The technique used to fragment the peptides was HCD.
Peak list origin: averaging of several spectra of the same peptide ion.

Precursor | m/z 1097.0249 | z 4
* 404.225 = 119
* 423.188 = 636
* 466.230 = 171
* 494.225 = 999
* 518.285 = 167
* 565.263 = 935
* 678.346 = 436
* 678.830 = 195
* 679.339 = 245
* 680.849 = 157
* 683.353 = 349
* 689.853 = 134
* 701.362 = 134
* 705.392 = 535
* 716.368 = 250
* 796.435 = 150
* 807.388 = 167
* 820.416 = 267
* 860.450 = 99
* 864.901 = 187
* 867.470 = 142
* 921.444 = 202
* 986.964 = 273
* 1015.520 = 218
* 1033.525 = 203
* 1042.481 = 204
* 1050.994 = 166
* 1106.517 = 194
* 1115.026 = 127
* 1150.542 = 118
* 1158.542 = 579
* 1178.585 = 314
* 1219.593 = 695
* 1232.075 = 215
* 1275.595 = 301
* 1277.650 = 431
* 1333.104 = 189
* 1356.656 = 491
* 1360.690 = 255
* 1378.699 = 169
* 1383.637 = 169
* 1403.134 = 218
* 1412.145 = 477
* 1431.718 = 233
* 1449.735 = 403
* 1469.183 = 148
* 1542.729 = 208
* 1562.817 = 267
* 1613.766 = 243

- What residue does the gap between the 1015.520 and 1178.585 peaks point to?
  gap=163.065; residue=tyrosine (Y); residue mass=163.063

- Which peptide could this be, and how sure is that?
  Q(pyro)VDPAALTVHYVTALGTDSFSQQMLDAWHGENVDTSLTQR (0.99)

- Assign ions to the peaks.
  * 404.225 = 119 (y3)
* 423.188 = 636 (b4)
* 466.230 = 171 (a5)
* 494.225 = 999 (b5)
* 518.285 = 167 (unknown)
* 565.263 = 935 (b6)
* 678.346 = 436 (b7)
* 678.830 = 195 (y12²⁺)
* 679.339 = 245 (y12²⁺+i)
* 680.849 = 157 (b13-H2O²⁺)
* 683.353 = 349 (unknown)
* 689.853 = 134 (b13²⁺)
* 701.362 = 134 (unknown)
* 705.392 = 535 (y6)
* 716.368 = 250 (b14-H2O²⁺)
* 796.435 = 150 (unknown)
* 807.388 = 167 (y14²⁺)
* 820.416 = 267 (y7)
* 860.450 = 99 (b9-H2O)
* 864.901 = 187 (y15²⁺)
* 867.470 = 142 (unknown)
* 921.444 = 202 (y16²⁺)
* 986.964 = 273 (y17²⁺)
* 1015.520 = 218 (b10)
* 1033.525 = 203 (y9)
* 1042.481 = 204 (y18-NH3²⁺)
* 1050.994 = 166 (y18²⁺)
* 1106.517 = 194 (y19-NH3²⁺)
* 1115.026 = 127 (y19²⁺)
* 1150.542 = 118 (unknown)
* 1158.542 = 579 (y20²⁺)
* 1178.585 = 314 (b11)
* 1219.593 = 695 (y11)
* 1232.075 = 215 (y21²⁺)
* 1275.595 = 301 (y22²⁺)
* 1277.650 = 431 (b12)
* 1333.104 = 189 (y23²⁺)
* 1356.656 = 491 (y12)
* 1360.690 = 255 (b13-H2O)
* 1378.699 = 169 (b13)
* 1383.637 = 169 (y24²⁺)
* 1403.134 = 218 (y25-H2O²⁺)
* 1412.145 = 477 (y25²⁺)
* 1431.718 = 233 (b14-H2O)
* 1449.735 = 403 (b14)
* 1469.183 = 148 (unknown)
* 1542.729 = 208 (y13)
* 1562.817 = 267 (b15)
* 1613.766 = 243 (y14)

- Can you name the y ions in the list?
  y3, y6, y7, y9, y11, y12, y13, y14, y15, y16, y17, y18, y19, y20, y21, y22, y23, y24 and y25.